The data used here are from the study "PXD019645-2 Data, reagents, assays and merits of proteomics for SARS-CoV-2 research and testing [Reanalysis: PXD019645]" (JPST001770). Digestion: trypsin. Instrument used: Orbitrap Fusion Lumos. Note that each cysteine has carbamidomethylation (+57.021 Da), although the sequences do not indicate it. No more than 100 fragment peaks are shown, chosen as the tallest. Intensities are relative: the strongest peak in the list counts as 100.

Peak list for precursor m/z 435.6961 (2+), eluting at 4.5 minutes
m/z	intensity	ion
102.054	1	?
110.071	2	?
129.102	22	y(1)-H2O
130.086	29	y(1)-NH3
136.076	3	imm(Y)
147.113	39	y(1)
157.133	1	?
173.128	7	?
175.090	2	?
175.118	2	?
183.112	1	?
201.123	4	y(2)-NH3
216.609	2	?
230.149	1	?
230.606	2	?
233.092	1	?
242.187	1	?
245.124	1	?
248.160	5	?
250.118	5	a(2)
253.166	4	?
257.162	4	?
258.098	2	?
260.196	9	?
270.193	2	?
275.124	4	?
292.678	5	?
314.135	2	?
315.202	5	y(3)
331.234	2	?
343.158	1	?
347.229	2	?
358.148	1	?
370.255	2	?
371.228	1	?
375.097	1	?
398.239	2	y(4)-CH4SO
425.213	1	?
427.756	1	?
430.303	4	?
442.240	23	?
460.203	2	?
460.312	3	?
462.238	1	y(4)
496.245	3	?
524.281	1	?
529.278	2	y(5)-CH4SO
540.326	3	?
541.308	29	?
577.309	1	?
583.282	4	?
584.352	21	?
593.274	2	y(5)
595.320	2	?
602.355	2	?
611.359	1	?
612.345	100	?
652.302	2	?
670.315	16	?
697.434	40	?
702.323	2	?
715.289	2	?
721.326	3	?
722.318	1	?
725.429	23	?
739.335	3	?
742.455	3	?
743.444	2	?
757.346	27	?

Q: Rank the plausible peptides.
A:
1. NYMM(+15.99)PAK - fairly confident, 90%
2. NYM(+15.99)MPAK - doubtful, 10%
Positional isomers that this scan does not fully resolve.

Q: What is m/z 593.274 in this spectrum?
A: m/z: 593.274 | Ion: y(5) | Description: the last 5 residues (MMPAK), charge 1+

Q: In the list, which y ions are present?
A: y1, y3, y4 and y5.

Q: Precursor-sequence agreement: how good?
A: m/z calculated: 435.6960. Resulting error: +0.1 ppm.